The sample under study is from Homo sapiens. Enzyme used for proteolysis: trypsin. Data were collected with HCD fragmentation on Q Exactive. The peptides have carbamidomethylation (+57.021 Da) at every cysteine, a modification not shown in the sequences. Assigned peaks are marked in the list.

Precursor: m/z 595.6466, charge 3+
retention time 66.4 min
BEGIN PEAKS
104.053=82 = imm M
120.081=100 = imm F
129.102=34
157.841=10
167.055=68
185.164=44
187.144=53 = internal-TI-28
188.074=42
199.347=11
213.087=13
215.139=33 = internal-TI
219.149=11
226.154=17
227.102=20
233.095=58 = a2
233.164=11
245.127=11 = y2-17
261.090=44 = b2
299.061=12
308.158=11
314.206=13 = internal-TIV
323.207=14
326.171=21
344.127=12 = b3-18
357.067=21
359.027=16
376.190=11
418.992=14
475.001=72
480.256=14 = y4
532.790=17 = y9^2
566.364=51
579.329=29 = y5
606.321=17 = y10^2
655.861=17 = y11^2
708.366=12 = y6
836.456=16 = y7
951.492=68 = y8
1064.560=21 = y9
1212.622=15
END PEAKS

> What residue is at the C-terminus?
Arginine [R].

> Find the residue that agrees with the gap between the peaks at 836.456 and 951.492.
Delta = 115.036; match: aspartate (D) (residue mass 115.027).

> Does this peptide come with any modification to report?
No reportable modification.

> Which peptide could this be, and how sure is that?
METIVFLDKEVFASR (very high)

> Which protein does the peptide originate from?
Protein-L-isoaspartate O-methyltransferase domain-containing protein 2 (PCMTD2, Q9NV79), residues 287 to 301.